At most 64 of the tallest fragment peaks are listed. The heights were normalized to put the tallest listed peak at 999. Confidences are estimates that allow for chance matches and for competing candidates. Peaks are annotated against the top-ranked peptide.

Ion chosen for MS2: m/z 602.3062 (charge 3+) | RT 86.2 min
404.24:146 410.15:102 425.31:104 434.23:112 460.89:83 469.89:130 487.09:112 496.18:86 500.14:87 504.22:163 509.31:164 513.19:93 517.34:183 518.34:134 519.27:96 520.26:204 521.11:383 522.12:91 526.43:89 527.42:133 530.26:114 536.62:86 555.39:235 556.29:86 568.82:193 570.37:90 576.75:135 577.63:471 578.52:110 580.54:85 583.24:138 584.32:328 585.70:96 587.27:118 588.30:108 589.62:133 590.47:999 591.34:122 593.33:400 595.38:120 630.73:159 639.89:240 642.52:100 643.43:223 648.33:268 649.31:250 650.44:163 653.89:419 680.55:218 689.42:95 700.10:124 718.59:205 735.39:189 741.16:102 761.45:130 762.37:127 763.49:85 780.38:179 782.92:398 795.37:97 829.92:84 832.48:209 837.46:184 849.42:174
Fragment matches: b6 at 584.32; y6 at 648.33; y13^2+ at 639.89; y7 at 735.39; y8 at 849.42; y10^2+ at 504.22; y4 at 404.24; y14^2+ at 689.42; y9^2+ at 460.89
Best hit: EVAQVGTISANSDESIGK (almost certain, 99%)
Mods: none
Formula: C74H125N21O31
Monoisotopic mass: 1803.8850 Da
Mass error: +6.5 ppm
Intensity explained: 15%
Bonds covered: 9 of 17
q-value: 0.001
Protein match: Chaperonin GroEL (groEL, A0A1E7YW66)
Observed mass: 1803.897 Da
Order taken from the database: E1-Q4, T7-I8, D13-E14, S15-K18

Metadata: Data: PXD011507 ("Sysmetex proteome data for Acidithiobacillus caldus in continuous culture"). Source species: Acidithiobacillus caldus. Enzyme: trypsin. The mass spectrometer used was LTQ Orbitrap Elite, with CID as the fragmentation method. Fragment tolerance: 0.5 m/z.